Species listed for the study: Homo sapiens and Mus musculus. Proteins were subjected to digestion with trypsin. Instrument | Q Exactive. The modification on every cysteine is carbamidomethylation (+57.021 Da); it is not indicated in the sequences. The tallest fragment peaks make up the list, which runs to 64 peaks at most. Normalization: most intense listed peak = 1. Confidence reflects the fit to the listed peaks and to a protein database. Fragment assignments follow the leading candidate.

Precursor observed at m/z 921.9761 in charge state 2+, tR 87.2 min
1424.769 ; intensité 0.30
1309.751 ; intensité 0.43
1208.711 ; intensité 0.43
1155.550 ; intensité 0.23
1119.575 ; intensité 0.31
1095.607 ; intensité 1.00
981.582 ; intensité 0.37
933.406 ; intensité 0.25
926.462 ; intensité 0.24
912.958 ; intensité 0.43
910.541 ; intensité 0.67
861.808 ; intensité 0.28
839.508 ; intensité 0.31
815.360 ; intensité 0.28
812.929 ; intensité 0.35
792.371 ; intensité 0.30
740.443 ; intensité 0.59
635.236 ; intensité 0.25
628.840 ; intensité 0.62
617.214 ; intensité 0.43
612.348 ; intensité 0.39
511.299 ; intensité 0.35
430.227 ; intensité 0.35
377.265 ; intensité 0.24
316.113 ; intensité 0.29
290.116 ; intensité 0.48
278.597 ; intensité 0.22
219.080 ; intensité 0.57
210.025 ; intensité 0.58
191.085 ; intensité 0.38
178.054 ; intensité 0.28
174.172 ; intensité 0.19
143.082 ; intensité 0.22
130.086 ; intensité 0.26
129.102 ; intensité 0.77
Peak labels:
- y4, 511.299
- y5, 612.348
- y6, 740.443
- y7, 839.508
- y8, 910.541
- y9, 981.582
- y10, 1095.607
- y11, 1208.711
- y12, 1309.751
- y13, 1424.769
- y15²⁺, 812.929
- b2, 219.080
- b3, 290.116
- b6, 635.236
- b9, 933.406
- b15²⁺, 792.371
- y1-H2O, 129.102
- y1-NH3, 130.086
- b6-H2O, 617.214
- a2, 191.085
- precursor-H2O²⁺, 912.958
- int AA, 143.082
- int AED, 316.113
Call: SMAEDTINAAVKTHNLK [0.99]
Elemental formula: C77H131N23O27S | Mass error: +3.9 ppm | Bond coverage: 13 of 16 | Neutral mass: 1841.938 Da | Order not shown by the fragments: S1-M2, H14-N15, L16-K17